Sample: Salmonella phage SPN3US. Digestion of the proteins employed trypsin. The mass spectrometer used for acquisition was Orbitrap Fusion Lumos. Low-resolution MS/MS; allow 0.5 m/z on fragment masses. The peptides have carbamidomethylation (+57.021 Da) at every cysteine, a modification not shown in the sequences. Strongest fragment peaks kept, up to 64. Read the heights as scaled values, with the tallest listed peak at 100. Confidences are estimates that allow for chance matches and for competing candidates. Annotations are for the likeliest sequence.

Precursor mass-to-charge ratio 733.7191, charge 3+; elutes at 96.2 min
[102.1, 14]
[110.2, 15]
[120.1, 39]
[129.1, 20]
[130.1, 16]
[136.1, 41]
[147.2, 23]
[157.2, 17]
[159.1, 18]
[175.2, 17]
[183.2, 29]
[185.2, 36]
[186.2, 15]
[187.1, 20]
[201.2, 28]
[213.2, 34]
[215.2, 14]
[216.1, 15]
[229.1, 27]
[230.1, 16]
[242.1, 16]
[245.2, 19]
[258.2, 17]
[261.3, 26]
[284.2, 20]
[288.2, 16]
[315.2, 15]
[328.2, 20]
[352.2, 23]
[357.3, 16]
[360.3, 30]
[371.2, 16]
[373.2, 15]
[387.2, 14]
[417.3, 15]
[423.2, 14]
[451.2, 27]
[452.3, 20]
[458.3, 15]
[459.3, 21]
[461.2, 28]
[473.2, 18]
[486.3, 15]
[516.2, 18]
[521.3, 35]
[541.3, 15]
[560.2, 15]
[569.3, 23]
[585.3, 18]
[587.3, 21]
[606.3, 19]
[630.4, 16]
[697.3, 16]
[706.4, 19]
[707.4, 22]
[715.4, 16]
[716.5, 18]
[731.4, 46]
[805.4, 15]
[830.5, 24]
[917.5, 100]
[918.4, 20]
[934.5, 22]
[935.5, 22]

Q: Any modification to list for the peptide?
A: No reportable modification.

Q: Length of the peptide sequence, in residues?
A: 20 residues in total.

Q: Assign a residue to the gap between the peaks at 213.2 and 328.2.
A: The two peaks differ by 115.0; this matches aspartate (D), residue mass 115.0.

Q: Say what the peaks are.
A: 175.2 is y_1 +R | 288.2 is y_2 +L | 417.3 is y_3 +E | 516.2 is y_4 +V | 731.4 is y_6 +SQ | 830.5 is y_7 +V | 917.5 is y_8 +S | 459.3 is y_8^2 | 213.2 is b_2 +VL | 328.2 is b_3 +D | 585.3 is b_5 +WA | 185.2 is a_2 | 486.3 is a_4 | 159.1 is imm W | 918.4 is y_8 iso1

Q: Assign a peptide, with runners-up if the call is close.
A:
  VLDWAAEGLNNVSVSQVELR (very strong, 99%)

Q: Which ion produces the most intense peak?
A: m/z: 917.5 | Ion: y_8 | Description: the last 8 residues (SVSQVELR), charge 1+